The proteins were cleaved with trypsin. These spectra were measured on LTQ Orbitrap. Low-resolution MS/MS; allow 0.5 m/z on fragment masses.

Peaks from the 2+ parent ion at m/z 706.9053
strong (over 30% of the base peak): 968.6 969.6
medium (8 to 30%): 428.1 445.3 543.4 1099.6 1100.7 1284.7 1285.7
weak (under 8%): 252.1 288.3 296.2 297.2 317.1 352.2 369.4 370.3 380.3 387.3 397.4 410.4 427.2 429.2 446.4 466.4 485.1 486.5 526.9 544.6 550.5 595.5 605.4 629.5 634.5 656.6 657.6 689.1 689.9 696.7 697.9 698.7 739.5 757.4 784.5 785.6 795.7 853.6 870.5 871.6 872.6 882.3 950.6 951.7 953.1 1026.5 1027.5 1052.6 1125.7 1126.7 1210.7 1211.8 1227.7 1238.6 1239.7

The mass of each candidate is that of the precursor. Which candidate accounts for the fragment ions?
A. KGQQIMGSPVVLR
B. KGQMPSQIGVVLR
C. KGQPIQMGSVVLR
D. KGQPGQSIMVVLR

Best fit: B

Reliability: firm, 99%
Peak annotations: 968.6 [y(9)], 969.6 [y(9) 13C], 1099.6 [y(10)], 1284.7 [y(12)], 543.4 [y(5)], 1285.7 [y(12) 13C], 445.3 [b(4)], 428.1 [b(4)-NH3], 1100.7 [y(10) 13C], 871.6 [y(8)], 656.6 [y(6)], 697.9 [parent-H2O(2+)], 1026.5 [b(10)], 297.2 [b(3)-NH3], 387.3 [y(3)], 1238.6 [b(12)], 427.2 [b(4)-H2O], 1239.7 [b(12) 13C], 550.5 [y(10)(2+)], 296.2 [b(3)-H2O], 784.5 [y(7)], 870.5 [b(8)], 950.6 [y(9)-H2O], 1125.7 [b(11)], 872.6 [y(8) 13C], 1227.7 [y(11)], 1027.5 [b(10) 13C], 446.4 [b(4) 13C], 951.7 [y(9)-H2O 13C], 1126.7 [b(11) 13C], 785.6 [y(7) 13C], 757.4 [b(7)], 657.6 [y(6) 13C], 429.2 [b(4)-NH3 13C]